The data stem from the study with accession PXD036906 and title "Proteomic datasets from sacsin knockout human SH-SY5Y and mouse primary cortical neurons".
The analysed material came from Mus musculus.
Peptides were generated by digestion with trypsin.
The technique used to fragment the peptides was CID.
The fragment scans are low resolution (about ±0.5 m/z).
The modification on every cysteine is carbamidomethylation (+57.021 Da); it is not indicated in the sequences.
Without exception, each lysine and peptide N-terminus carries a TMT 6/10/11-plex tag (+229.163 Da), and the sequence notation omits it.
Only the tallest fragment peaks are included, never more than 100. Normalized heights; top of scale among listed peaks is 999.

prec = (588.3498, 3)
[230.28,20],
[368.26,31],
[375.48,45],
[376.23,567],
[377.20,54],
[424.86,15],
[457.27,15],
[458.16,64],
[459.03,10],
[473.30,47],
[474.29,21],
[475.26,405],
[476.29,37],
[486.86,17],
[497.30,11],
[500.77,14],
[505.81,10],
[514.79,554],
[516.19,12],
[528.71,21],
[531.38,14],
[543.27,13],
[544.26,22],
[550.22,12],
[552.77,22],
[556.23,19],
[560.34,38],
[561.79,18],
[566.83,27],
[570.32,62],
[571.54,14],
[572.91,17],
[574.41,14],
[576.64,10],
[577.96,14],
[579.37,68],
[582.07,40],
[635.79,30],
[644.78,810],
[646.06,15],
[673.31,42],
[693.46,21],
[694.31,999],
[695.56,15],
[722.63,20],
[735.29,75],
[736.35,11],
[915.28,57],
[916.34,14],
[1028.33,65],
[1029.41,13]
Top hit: EALDEQLFLVK
P(correct): 0.98
PTMs: only the fixed ones
Precursor mass error: -0.4 ppm
Share of listed intensity explained: 85%
Bonds covered: 4 of 10
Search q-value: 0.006
Organism: Mus musculus
Neutral mass: 1762.028 Da
Interpreted peaks: 368.26 = y4(2+) | 376.23 = y1 | 377.20 = y1 13C | 475.26 = y2 | 476.29 = y2 13C | 514.79 = b7(2+) | 544.26 = y7-H2O(2+) | 570.32 = y3-H2O | 579.37 = b8-H2O(2+) | 635.79 = b9-H2O(2+) | 644.78 = b9(2+) | 694.31 = b10(2+) | 735.29 = y4 | 736.35 = y4 13C | 915.28 = b6 | 916.34 = b6 13C | 1028.33 = b7 | 1029.41 = b7 13C